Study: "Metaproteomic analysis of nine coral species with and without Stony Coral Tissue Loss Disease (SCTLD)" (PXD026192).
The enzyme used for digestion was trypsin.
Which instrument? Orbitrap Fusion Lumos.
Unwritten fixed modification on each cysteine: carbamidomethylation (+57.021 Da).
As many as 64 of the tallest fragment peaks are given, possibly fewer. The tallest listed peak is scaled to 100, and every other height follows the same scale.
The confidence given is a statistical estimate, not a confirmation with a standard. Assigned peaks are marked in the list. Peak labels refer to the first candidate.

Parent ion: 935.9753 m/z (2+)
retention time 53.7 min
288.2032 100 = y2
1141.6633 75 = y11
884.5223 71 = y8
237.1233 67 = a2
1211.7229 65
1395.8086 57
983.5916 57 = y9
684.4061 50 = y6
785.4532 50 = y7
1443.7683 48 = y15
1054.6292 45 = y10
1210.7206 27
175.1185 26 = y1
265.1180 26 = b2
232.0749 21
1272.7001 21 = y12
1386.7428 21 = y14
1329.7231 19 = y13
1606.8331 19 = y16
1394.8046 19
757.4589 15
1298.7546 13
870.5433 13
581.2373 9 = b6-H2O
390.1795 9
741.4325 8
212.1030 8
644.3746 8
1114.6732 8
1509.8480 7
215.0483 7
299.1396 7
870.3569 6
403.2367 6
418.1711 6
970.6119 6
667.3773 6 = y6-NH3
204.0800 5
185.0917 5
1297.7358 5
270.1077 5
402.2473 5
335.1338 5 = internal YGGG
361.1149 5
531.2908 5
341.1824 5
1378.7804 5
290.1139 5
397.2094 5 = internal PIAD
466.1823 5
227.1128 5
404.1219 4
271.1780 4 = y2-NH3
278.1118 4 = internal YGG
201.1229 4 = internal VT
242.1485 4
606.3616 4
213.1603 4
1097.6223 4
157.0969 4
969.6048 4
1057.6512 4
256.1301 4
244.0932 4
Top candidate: TYYGGGMSAVVTPIADIR
Confidence: 0.99
Formula: C83H131N21O26S; Calculated mass: 1869.9295 Da; Error: +3.5 ppm; Share of listed intensity explained: 64%; Bonds covered: 13 of 17; Measured neutral mass: 1869.936 Da; Termini: one end was not made by the enzyme; Order taken from the database: T1-Y2, P13-D16